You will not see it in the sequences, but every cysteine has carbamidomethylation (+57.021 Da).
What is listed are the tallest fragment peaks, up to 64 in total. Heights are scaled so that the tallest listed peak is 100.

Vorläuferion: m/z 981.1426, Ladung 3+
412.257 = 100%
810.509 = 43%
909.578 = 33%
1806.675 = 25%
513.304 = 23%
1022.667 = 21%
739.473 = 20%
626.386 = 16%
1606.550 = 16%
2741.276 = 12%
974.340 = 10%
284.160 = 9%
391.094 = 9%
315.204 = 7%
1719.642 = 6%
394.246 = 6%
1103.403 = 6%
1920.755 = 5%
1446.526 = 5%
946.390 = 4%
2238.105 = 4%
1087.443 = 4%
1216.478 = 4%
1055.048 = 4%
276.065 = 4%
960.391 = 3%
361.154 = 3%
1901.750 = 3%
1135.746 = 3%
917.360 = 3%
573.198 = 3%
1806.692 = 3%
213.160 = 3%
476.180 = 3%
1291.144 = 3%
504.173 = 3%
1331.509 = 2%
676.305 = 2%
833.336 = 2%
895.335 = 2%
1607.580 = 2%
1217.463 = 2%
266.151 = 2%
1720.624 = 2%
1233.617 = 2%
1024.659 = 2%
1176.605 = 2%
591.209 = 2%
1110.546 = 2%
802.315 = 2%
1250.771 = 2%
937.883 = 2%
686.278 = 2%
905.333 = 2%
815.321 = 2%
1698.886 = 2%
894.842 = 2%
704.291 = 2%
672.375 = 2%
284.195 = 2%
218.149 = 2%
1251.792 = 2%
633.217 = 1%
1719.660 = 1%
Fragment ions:
218.149 → y2
315.204 → y3
412.257 → y4
513.304 → y5
626.386 → y6
739.473 → y7
810.509 → y8
909.578 → y9
1022.667 → y10
1135.746 → y11
1250.771 → y12
1055.048 → y20 2+
2238.105 → y21
1233.617 → y23 2+
1291.144 → y24 2+
2741.276 → y25
361.154 → b3
476.180 → b4
591.209 → b5
704.291 → b6
833.336 → b7
1806.675 → b16
960.391 → b17 2+
394.246 → y4-H2O
573.198 → b5-H2O
686.278 → b6-H2O
815.321 → b7-H2O
894.842 → b16-H2O 2+
1901.750 → b17-H2O
213.160 → internal LV
266.151 → internal PPA
276.065 → internal CD
284.195 → internal LVA
391.094 → internal CDD
504.173 → internal LCDD
Interpretation: SLCDDLEGDTHGDFEDILVALITPPAK (secure, 99%)
Modifications: only the fixed ones
Error: -0.1 ppm
Matched intensity: 77%
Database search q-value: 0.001
Protein match: Annexin (anxa3b, A8E5E5)
Residues: 83-109
Measured neutral mass: 2940.406 Da
Order not fixed by the main ion series: S1-L2, G8-E15, A26-K27

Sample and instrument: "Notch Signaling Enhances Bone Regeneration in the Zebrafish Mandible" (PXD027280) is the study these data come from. Biological source: Danio rerio. Experimental condition: material: regenerating mandible tissue. Proteolytic enzyme: trypsin. The data come from Q Exactive HF. Charge deconvolution was applied to those fragments whose charge was readable.